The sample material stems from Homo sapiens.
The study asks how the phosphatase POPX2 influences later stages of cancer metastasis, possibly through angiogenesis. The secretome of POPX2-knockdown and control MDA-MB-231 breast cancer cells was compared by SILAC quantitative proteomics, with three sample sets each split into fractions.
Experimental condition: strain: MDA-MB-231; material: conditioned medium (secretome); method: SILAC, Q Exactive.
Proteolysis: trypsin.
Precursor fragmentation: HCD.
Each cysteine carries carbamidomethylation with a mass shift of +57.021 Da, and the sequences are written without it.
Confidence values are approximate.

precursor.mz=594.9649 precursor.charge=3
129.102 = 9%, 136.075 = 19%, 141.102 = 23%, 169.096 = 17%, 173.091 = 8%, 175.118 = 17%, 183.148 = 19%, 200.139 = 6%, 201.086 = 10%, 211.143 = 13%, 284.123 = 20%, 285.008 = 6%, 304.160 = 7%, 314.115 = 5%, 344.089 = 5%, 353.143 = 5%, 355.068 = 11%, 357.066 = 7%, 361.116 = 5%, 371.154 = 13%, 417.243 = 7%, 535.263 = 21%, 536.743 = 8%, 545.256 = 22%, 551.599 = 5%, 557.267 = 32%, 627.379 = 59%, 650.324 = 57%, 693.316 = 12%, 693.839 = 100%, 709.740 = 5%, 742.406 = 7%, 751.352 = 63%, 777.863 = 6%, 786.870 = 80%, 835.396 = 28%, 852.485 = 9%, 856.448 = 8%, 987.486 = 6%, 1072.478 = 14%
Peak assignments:
- y1 +R, 175.118
- y4 +LSC, 535.263
- y9^2, 545.256
- y11^2 +PI, 650.324
- y12^2 +S, 693.839
- y13^2 +D, 751.352
- y14^2 +A, 786.870
- y15^2 +P, 835.396
- y15^3, 557.267
- b2 +LP, 211.143
- y9-NH3, 1072.478
- y9-NH3^2, 536.743
- y14-H2O^2, 777.863
- a2, 183.148
- int. PA-CO, 141.102
- int. PA, 169.096
- int. PAD, 284.123
- int. PADS, 371.154
ID: LPADSPIPERGDLSCR
Match probability: 99%
Monoisotopic mass: 1781.8730 Da
Mass error: -0.1 ppm
Explained intensity: 71%
Bonds covered: 8 of 15
Residues the ladder does not order: P6-I7, P8-D12, L13-C15